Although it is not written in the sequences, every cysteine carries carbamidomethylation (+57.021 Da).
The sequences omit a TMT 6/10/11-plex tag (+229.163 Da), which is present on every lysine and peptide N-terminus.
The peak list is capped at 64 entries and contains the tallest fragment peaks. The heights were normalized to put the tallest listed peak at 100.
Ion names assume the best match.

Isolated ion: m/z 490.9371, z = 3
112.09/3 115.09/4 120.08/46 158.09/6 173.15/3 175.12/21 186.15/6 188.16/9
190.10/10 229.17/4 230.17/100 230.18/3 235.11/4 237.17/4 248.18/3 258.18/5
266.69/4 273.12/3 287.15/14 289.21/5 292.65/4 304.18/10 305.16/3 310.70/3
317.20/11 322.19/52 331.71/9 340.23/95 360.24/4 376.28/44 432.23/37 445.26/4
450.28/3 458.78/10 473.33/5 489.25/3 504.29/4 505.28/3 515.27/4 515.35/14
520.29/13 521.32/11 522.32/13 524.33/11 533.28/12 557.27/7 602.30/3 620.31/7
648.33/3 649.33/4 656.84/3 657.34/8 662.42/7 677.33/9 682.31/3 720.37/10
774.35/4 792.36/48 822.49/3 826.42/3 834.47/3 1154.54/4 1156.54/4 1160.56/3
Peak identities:
376.28 y1
266.69 y2²⁺
340.23 y3²⁺
520.29 y7²⁺
317.20 b1
432.23 b2
533.28 b3
620.31 b4
677.33 b5
792.36 b6
515.35 y2-NH3
258.18 y2-NH3²⁺
662.42 y3-NH3
331.71 y3-NH3²⁺
834.47 y5-NH3
515.27 b3-H2O
602.30 b4-H2O
774.35 b6-H2O
289.21 a1
505.28 a3
649.33 a5
304.18 internal-FR
112.09 immonium R-NH3
120.08 immonium F
230.17 tag ion
Rank 1: SDTSGDFRK 0.99
Error: +1.0 ppm
Explained intensity: 64%
Bonds covered: 8 of 8
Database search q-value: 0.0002
Neutral mass: 1469.789 Da

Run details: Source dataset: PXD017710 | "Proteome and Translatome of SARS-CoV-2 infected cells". The biological source of the sample is Homo sapiens. Sample conditions: run type: fraction series; material: cells; fraction: 4. The peptides come from proteins digested with trypsin. Instrument and fragmentation method: Q Exactive HF, HCD.